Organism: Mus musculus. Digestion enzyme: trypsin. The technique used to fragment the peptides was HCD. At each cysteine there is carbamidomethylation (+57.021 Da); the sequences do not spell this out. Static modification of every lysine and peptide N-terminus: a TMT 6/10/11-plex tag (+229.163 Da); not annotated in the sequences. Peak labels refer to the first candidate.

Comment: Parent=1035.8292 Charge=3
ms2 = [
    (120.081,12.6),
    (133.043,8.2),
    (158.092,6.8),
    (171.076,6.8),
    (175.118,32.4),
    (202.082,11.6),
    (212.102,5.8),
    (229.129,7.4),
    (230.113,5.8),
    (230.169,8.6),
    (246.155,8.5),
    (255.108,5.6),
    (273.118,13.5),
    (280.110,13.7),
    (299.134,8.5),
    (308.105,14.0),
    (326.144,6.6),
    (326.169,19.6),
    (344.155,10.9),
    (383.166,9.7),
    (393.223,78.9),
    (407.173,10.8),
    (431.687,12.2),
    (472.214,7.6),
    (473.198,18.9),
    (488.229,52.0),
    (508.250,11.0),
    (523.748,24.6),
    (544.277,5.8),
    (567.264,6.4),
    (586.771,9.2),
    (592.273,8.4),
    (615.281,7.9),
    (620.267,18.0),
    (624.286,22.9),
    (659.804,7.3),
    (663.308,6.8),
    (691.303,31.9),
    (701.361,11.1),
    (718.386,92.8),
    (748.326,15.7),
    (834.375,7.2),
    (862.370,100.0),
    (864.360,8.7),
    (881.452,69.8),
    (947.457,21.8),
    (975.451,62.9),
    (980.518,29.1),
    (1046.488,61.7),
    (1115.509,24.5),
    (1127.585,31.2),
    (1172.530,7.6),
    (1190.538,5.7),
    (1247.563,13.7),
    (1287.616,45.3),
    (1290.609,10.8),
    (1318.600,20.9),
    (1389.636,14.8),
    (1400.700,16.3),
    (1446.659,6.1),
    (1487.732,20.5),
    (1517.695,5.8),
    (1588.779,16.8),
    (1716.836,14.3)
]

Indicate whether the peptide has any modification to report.
Yes. Reportable: phosphorylation on Y1.

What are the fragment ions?
175.12: y1, 246.16: y2, 393.22: y3, 508.25: y4, 718.39: y6, 881.45: y7, 980.52: y8, 1127.59: y9, 1287.62: y10, 1400.70: y11, 1487.73: y12, 1588.78: y13, 1716.84: y15, 473.20: b1, 620.27: b2, 691.30: b3, 748.33: b4, 862.37: b5, 975.45: b6, 1046.49: b7, 1190.54: b9, 1247.56: b10, 1318.60: b11, 1389.64: b12, 1446.66: b13, 1517.70: b14, 158.09: y1-17, 229.13: y2-17, 701.36: y6-17, 1115.51: b8-18, 1172.53: b9-18, 592.27: a2, 663.31: a3, 834.38: a5, 947.46: a6, 1290.61: a11, 202.08: int. SGG, 212.10: int. GAT-18, 230.11: int. GAT, 273.12: int. ASGG, 280.11: int. CF-28, 308.11: int. CF, 326.17: int. PLD, 407.17: int. CFV, 544.28: int. PLDFA, 120.08: imm F, 133.04: imm C(cam), 230.17: cleaved tag

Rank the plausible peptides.
Y[+79.9663]FAGNLASGGAAGATSLCFVYPLDFAR (confidence 0.99)

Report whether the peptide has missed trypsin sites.
None present.

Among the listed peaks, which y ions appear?
y1, y2, y3, y4, y6, y7, y8, y9, y10, y11, y12, y13 and y15.

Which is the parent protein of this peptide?
ADP/ATP translocase 1 (Slc25a4, P48962), residues 112 to 138 (other genes whose proteins hold it: 1).